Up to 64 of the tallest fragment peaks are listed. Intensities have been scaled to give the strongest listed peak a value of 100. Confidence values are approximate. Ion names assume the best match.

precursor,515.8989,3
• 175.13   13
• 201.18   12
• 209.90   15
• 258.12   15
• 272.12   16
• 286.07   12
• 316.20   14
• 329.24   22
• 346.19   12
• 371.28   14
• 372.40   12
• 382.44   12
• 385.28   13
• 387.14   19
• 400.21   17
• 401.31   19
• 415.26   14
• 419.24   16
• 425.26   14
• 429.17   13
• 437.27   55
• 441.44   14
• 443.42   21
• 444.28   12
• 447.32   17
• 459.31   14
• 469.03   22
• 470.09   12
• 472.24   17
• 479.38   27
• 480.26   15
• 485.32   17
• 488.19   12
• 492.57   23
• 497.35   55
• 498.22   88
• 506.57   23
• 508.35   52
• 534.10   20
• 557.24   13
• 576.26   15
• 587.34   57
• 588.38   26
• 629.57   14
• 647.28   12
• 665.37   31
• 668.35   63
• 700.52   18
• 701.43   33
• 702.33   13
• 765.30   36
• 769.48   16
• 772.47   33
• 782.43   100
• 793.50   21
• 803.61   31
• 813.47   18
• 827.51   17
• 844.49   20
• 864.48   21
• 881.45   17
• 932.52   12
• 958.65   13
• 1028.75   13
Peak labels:
175.13  y1
419.24  y3-H2O or a4
429.17  b4-H2O
437.27  y3
441.44  y7++
447.32  b4
508.35  y4
647.28  b6-H2O
665.37  b6
668.35  y5
782.43  y6
864.48  y7-NH3
881.45  y7
ID: MDAEAFVNC(+57.02)AYVR [near certain, 99%]
Modified residues: carbamidomethylation on C9 | Elemental formula: C66H100N18O21S2 | Calculated mass: 1544.6752 Da | Mass error: -0.2 ppm | Bond coverage: 7 of 12 | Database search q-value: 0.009 | Observed mass: 1544.675 Da

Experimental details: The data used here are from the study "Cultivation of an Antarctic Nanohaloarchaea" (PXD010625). The sample: run type: fraction series; organism: Candidatus Nanohaloarchaeum antarcticus with Halorubrum lacusprofundi (enrichment co-culture); material: cells (whole cell protein extract); extract: SDS-PAGE gel slice, in-gel trypsin digest; fraction: gel slice 175-315 kDa. Digestion protease: trypsin. Spectrometer: Orbitrap Fusion Lumos. Fragment masses are of low resolution, good to about 0.5 m/z.